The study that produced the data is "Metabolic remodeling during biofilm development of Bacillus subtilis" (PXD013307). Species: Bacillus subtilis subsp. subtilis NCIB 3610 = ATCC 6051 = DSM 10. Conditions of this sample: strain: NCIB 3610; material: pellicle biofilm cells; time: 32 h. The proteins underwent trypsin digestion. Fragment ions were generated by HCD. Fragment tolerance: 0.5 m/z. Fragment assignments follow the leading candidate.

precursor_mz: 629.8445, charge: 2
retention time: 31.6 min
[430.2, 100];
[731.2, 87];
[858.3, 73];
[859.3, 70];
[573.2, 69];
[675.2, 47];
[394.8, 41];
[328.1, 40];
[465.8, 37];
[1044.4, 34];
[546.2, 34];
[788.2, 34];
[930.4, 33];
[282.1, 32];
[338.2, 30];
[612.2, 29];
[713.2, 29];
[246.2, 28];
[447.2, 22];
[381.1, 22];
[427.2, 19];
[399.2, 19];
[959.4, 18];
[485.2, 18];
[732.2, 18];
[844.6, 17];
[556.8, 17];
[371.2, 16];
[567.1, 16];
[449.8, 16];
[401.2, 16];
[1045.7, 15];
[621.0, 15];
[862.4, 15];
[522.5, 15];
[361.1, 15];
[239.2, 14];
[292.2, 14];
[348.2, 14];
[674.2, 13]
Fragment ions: 348.2 y(3) +SNK, 485.2 y(4) +H, 381.1 y(6)++ +YL, 858.3 y(7) +P, 430.2 y(7)++, 959.4 y(8) +T, 401.2 b(4), 556.8 b(10)++, 282.1 b(3)-H2O, 621.0 precursor-H2O++
Best candidate: VSLTPYLHSNK
How sure: confident, 99%
Modifications: none
Elemental formula: C57H91N15O17
Intensity explained: 27%
Taxon: Bacillus subtilis
Order taken from the database: V1-L3, Y6-L7, S9-N10